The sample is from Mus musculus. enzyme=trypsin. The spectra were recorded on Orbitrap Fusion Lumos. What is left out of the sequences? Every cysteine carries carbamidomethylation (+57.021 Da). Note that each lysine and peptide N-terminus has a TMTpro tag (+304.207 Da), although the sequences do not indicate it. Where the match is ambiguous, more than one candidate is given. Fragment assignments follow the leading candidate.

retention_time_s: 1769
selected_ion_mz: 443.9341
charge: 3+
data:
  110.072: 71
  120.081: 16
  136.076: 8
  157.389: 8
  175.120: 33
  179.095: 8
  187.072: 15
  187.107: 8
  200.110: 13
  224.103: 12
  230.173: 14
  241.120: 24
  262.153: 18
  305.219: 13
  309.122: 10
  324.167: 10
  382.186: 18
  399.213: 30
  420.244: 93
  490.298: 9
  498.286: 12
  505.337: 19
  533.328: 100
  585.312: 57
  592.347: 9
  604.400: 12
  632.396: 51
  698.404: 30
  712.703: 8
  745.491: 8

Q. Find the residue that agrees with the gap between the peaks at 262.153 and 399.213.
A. It works out to 137.060, which fits histidine (H) (residue mass 137.059).

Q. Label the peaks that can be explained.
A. y1 +R 175.120, y2 +S 262.153, y3 +H 399.213, y3(2+) 200.110, y4 +V 498.286, y5 +S 585.312, y6 +L 698.404, b1 +D 420.244, b2 +L 533.328, b3 +V 632.396, b4 +L 745.491, y3-NH3 382.186, a2 505.337, a3 604.400, SV internal 187.107, SVH internal 324.167, Imm-H 110.072, tag ion 305.219

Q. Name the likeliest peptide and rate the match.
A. DLVLSVHSR, probability 99%

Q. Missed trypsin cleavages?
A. There are none.

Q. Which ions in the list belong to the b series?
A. b1, b2, b3 and b4.

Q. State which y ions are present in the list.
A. y1, y2, y3, y4, y5 and y6.